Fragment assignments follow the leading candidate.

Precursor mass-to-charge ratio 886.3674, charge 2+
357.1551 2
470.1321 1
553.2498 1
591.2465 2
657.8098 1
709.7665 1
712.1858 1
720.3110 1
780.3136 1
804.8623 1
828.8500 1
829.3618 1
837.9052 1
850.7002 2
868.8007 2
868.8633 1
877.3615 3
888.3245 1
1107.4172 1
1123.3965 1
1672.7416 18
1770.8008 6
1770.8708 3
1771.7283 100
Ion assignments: 720.3110 -> y6; 1107.4172 -> y9; 591.2465 -> b10 2+; 877.3615 -> precursor-H2O 2+; 1771.7283 -> precursor
Putative peptide: KAQAVS[Phospho]EEEEEEEGK (about even, 60%)
Neutral mass: 1770.720 Da

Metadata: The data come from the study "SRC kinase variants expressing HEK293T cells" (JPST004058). The sample derives from Homo sapiens. Sample conditions: strain: HEK293T; material: cell lysate; extract: TiO2 phosphopeptide enrichment. Protein digestion was performed with trypsin.